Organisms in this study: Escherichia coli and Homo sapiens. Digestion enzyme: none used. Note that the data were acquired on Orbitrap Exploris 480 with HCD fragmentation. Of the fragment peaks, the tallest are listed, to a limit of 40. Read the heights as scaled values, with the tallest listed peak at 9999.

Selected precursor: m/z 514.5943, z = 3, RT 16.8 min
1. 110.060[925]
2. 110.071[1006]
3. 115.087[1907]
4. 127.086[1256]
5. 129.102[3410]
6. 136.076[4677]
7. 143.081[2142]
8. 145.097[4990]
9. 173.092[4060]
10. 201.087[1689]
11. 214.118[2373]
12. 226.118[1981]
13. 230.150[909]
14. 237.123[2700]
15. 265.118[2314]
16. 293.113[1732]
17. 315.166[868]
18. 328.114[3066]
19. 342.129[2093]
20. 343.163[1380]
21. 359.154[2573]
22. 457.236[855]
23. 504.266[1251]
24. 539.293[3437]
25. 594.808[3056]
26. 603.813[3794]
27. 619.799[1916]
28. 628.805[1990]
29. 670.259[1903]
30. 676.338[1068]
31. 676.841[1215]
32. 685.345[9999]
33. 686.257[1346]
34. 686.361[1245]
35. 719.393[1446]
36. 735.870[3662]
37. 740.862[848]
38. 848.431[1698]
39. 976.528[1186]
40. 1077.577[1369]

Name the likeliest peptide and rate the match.
1) ATYETKESKKEDL (confident)

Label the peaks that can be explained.
136.076	immonium Y
145.097	a2
173.092	b2
230.150	internal TK
237.123	internal TY-CO
265.118	internal TY
293.113	internal YE
457.236	y11 3+
504.266	y4
539.293	y9 2+
594.808	y10-H2O 2+
603.813	y10 2+
685.345	y11 2+
719.393	y6
735.870	y12 2+
848.431	y7
976.528	y8
1077.577	y9